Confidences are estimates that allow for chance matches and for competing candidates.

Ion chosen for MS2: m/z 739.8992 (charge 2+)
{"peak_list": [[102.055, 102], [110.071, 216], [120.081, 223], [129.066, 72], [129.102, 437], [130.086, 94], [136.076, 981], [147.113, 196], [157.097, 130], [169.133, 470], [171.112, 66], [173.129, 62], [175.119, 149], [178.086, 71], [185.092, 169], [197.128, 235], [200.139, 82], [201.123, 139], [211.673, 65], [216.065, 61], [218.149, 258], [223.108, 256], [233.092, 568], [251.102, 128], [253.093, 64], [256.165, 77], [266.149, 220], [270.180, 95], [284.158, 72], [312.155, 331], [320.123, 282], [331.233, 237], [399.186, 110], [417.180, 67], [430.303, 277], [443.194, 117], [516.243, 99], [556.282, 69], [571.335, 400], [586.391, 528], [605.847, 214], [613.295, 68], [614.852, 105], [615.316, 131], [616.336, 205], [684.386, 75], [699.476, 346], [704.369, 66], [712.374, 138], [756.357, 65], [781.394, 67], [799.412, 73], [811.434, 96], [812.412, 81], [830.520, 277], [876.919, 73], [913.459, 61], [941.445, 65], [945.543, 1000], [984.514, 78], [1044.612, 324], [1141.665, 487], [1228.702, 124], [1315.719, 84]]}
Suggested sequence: YSSPVDMLGVVLAK - 99%
Modifications: none
Molecular formula: C67H111N15O20S
Bonds covered: 12 of 13
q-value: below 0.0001
From protein: Nebulin (Neb, A0A571BF58)
Organism: Mus musculus
Order not shown by the fragments: G9-V10
Identified fragments: y1 +K = 147.11, y2 +A = 218.15, y3 +L = 331.23, y4 +V = 430.30, y6 +GV = 586.39, y7 +L = 699.48, y8 +M = 830.52, y9 +D = 945.54, y10 +V = 1044.61, y11 +P = 1141.67, y11²⁺ = 571.34, y12 +S = 1228.70, y12²⁺ = 614.85, y13 +S = 1315.72, b2 +YS = 251.10, y1-H2O = 129.10, y1-NH3 = 130.09, y2-H2O = 200.14, y2-NH3 = 201.12, y12-H2O²⁺ = 605.85, b2-H2O = 233.09, b3-H2O = 320.12, b4-H2O = 417.18, b5-H2O = 516.24, a2 = 223.11, internal GV = 157.10, internal PV-CO = 169.13, internal LG = 171.11, internal SP = 185.09, internal PV = 197.13, internal GVV = 256.17, internal SPV-H2O = 266.15, internal LGV = 270.18, internal SPV = 284.16, internal PVD = 312.16, internal SPVD = 399.19, internal PVDM = 443.19, internal PVDML = 556.28, Imm-Y = 136.08

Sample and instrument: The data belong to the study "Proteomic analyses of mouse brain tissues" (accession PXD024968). Sample origin: Mus musculus. Digestion of the proteins employed trypsin. The fragmentation method was HCD, and the measurements were made on Q Exactive HF.